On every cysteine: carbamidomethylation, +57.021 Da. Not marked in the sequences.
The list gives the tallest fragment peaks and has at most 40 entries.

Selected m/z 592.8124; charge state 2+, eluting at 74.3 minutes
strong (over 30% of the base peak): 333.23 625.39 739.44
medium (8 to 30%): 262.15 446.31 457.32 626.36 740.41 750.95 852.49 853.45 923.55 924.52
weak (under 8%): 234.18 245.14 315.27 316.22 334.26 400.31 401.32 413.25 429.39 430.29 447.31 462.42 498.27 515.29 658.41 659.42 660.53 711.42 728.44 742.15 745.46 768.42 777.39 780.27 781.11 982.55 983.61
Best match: NFALNPAGGPAR
Estimated probability: 99%
Elemental formula: C52H81N17O15
Explained intensity: 84%
Source protein: Methyl-accepting chemotaxis protein (mcpA, Q6URH8)
Interpreted peaks:
y7: 625.39
y8: 739.44
b3: 333.23
y10: 923.55
y9: 852.49
y7 isotope: 626.36
y8 isotope: 740.41
b2: 262.15
b4: 446.31
y5: 457.32
y9 isotope: 853.45
y10 isotope: 924.52
y4: 400.31
a2: 234.18
b7-NH3: 711.42
b2-NH3: 245.14
b4 isotope: 447.31
b4-NH3: 429.39
y10++: 462.42
b7: 728.44
b8-NH3: 768.42
b3-NH3: 316.22
b3-H2O: 315.27
a11: 982.55

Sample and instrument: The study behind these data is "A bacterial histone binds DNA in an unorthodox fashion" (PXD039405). Conditions of this sample: organism: Bdellovibrio bacteriovorus; material: cells; extract: sucrose gradient top fraction (soluble cytosolic proteins); method: LTQ Orbitrap Velos, CID, 120 min stepped gradient. The proteins had been digested by trypsin. Fragmentation | CID. Fragment m/z values are accurate only to about 0.5.